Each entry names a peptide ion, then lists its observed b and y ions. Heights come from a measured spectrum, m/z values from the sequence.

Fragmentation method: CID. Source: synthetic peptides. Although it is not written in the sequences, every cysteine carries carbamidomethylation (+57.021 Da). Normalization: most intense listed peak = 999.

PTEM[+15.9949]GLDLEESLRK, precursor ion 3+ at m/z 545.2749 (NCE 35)
199.108	75	b2
252.169	45	y4(2+)
303.214	45	y2
316.690	60	y5(2+)
328.150	30	b3
381.211	60	y6(2+)
416.298	75	y3
437.753	656	y7(2+)
475.186	45	b4
495.267	75	y8(2+)
503.330	253	y4
532.207	75	b5
580.320	179	y10(2+)
632.373	403	y5
645.291	104	b6
653.837	313	y11(2+)
718.359	805	y12(2+)
744.356	283	b13(2+)
760.318	581	b7
761.415	373	y6
768.882	999	y13(2+)
873.402	104	b8
874.499	104	y7
989.526	30	y8
1002.445	45	b9

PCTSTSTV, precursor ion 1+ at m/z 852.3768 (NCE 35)
258.091	270	b2
306.166	54	y3
359.138	999	b3
407.214	27	y4
446.170	486	b4
494.246	216	y5
547.218	594	b5
595.293	486	y6
634.250	675	b6
735.298	378	b7
755.324	135	y7

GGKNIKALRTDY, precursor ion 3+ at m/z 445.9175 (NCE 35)
182.081	125	y1
243.145	50	b3
277.632	12	y4(2+)
297.108	37	y2
299.687	162	b6(2+)
334.174	12	y5(2+)
335.206	250	b7(2+)
357.188	125	b4
369.693	112	y6(2+)
391.748	999	b8(2+)
398.156	25	y3
433.740	112	y7(2+)
470.272	562	b5
490.282	50	y8(2+)
520.322	87	b10(2+)
547.304	325	y9(2+)
554.257	225	y4
577.836	400	b11(2+)
598.367	175	b6
611.351	125	y10(2+)
639.862	37	y11(2+)
667.341	462	y5
669.404	37	b7
738.378	999	y6
866.473	37	y7

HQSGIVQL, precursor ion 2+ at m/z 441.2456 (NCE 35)
132.102	60	y1
260.160	190	y2
266.125	20	b2
311.669	130	b6(2+)
353.157	50	b3
359.229	120	y3
375.698	999	b7(2+)
410.178	20	b4
523.262	200	b5
616.366	30	y6
622.331	390	b6
750.389	260	b7

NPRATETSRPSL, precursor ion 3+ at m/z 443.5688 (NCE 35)
270.648	278	b5(2+)
280.164	111	y5(2+)
316.187	389	y3
330.687	888	y6(2+)
335.169	777	b6(2+)
368.204	166	b3
385.693	611	b7(2+)
395.209	55	y7(2+)
429.209	166	b8(2+)
472.288	222	y4
507.260	555	b9(2+)
540.289	222	b5
559.320	999	y5
599.302	833	b11(2+)
607.828	611	y11(2+)
660.367	999	y6
669.331	333	b6
789.410	166	y7

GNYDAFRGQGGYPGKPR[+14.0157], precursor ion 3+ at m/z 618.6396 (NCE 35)
189.135	10	y1
284.682	529	y5(2+)
286.187	80	y2
335.135	40	b3
366.214	50	y6(2+)
394.724	30	y7(2+)
414.282	20	y3
423.235	60	y8(2+)
450.162	50	b4
471.304	160	y4
487.264	20	y9(2+)
505.228	20	b9(2+)
515.775	70	y10(2+)
521.199	40	b5
533.739	30	b10(2+)
562.249	539	b11(2+)
568.357	999	y5
593.826	140	y11(2+)
643.781	100	b12(2+)
667.360	130	y12(2+)
668.267	170	b6
692.307	30	b13(2+)
702.878	410	y13(2+)
720.818	10	b14(2+)
731.420	40	y6
760.392	699	y14(2+)
784.866	10	b15(2+)
788.441	30	y7
824.369	40	b7
833.392	40	b16(2+)
841.924	519	y15(2+)
845.463	60	y8
1009.449	40	b9
1066.470	20	b10
1123.492	60	b11
1286.555	150	b12

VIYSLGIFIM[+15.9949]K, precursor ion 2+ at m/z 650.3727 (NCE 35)
213.160	80	b2
294.148	70	y2
376.223	60	b3
407.232	120	y3
463.255	80	b4
544.296	450	y9(2+)
554.301	579	y4
576.339	270	b5
600.839	20	y10(2+)
633.361	120	b6
667.385	110	y5
724.406	999	y6
746.445	310	b7
837.490	140	y7
893.513	100	b8
924.522	210	y8
1006.597	90	b9
1087.586	579	y9
1153.633	110	b10

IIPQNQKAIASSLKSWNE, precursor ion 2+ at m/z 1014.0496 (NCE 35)
663.310	73	y5
667.359	36	y12(2+)
776.394	36	y6
788.410	36	y14(2+)
790.462	18	b15(2+)
852.439	36	y15(2+)
863.426	54	y7
883.502	145	b16(2+)
893.520	109	b8
900.966	999	y16(2+)
940.523	91	b17(2+)
950.458	109	y8
957.508	36	y17(2+)
1021.495	73	y9
1077.641	36	b10
1134.579	54	y10
1205.616	73	y11
1333.711	36	y12
1364.790	18	b13
1492.885	36	b14
1575.812	18	y14
1800.924	36	y16

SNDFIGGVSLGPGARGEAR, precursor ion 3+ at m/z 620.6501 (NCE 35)
202.082	30	b2
246.156	40	y2
317.109	100	b3
407.220	60	y8(2+)
435.731	250	y9(2+)
464.178	120	b4
492.273	70	y10(2+)
535.789	190	y11(2+)
577.262	220	b5
585.323	90	y12(2+)
588.321	10	y5
613.834	130	y13(2+)
634.283	40	b6
642.344	999	y14(2+)
691.305	10	b7
698.886	669	y15(2+)
772.421	330	y16(2+)
790.373	40	b8
807.897	20	b17(2+)
829.934	400	y17(2+)
843.416	10	b18(2+)
990.489	20	b10

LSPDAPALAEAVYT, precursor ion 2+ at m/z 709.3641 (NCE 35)
283.129	160	y2
382.197	10	y3
413.203	30	b4
453.234	70	y4
484.240	440	b5
581.293	30	b6
582.277	260	y5
652.330	100	b7
653.314	859	y6
765.414	999	b8
766.398	390	y7
836.451	400	b9
837.435	160	y8
934.488	829	y9
965.494	180	b10
1005.525	90	y10
1036.531	70	b11
1135.599	440	b12
1298.663	40	b13

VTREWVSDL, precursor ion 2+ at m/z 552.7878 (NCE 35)
201.123	50	b2
243.637	10	b4(2+)
247.129	150	y2
334.161	230	y3
357.224	50	b3
386.211	60	b6(2+)
429.727	30	b7(2+)
433.229	110	y4
452.730	30	y7(2+)
486.267	60	b4
487.241	779	b8(2+)
503.254	539	y8(2+)
619.309	40	y5
672.346	280	b5
748.351	30	y6
771.415	999	b6
858.447	330	b7
904.452	60	y7
973.474	160	b8
1005.500	70	y8

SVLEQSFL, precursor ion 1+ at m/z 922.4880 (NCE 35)
300.192	30	b3
366.202	10	y3
429.234	90	b4
494.261	200	y4
557.293	210	b5
623.304	150	y5
644.325	470	b6
736.388	250	y6
791.393	999	b7

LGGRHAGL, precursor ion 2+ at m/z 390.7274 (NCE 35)
132.102	30	y1
171.113	50	b2
189.123	60	y2
228.134	10	b3
260.160	50	y3
261.151	10	b5(2+)
296.669	180	b6(2+)
305.675	110	y6(2+)
325.180	180	b7(2+)
334.185	999	y7(2+)
384.235	390	b4
521.294	210	b5
592.331	90	b6
610.342	80	y6
649.353	20	b7
667.363	300	y7

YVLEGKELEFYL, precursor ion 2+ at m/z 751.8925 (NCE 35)
263.139	60	b2
295.165	220	y2
376.223	60	b3
442.234	40	y3
499.763	30	y8(2+)
505.266	70	b4
531.279	20	b9(2+)
562.287	20	b5
564.285	70	y9(2+)
571.276	120	y4
604.814	80	b10(2+)
620.827	420	y10(2+)
670.361	50	y11(2+)
684.360	50	y5
686.345	999	b11(2+)
690.382	70	b6
813.403	20	y6
819.425	150	b7
932.509	240	b8
998.519	130	y8
1061.551	190	b9
1127.562	70	y9
1208.620	180	b10
1240.646	140	y10
1371.683	20	b11